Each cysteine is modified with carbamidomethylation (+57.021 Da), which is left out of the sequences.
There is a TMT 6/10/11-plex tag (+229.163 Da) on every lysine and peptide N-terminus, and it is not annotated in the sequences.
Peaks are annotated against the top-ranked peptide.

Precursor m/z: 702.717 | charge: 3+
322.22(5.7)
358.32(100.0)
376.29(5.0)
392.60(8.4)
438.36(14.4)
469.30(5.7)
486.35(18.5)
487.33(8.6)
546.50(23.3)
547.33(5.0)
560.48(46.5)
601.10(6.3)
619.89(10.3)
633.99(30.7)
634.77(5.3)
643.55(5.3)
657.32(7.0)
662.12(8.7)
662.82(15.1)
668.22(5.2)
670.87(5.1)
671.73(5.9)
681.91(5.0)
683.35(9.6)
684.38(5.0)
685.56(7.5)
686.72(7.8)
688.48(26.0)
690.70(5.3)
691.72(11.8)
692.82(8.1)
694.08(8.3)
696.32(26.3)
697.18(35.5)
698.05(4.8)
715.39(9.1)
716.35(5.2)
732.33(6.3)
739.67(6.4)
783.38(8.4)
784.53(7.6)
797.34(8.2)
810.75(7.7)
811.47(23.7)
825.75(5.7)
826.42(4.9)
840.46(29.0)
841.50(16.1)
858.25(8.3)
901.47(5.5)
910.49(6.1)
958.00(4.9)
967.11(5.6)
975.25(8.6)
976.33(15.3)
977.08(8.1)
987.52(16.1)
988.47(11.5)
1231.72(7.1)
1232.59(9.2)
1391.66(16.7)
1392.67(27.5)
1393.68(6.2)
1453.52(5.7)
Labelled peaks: y4+ (486.35), y7+ +SPI (783.38), y8+ +G (840.46), y9+ +F (987.52), y11+ +PF (1231.72), y12+ +C (1391.66), b4+ (715.39), b4++ (358.32), b5++ +C (438.36), b7++ +PF (560.48), b8++ +F (633.99), b9++ +G (662.82), b10-H2O+ (1392.67), y6+ or y12++ (696.32), b4+ isotope (716.35), y8+ isotope (841.50), y9+ isotope (988.47)
Call: TRLDCPFFGSPIPTLR
Conf.: very high, 99%
Mods: only the fixed ones; Calculated mass: 2105.1295 Da; Intensity explained: 49%; Backbone bonds with an ion: 6 of 15; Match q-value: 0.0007; Source protein: Neurofascin (NFASC, O94856); Observed mass: 2105.129 Da; Residues whose order the peaks leave open: T1-D4, P6-F7, S10-I12, P13-R16

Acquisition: The specimen is from Homo sapiens. The sample was digested using trypsin. Mass spectrometer Orbitrap Fusion, fragmentation CID. Expect fragment mass errors of up to 0.5 m/z.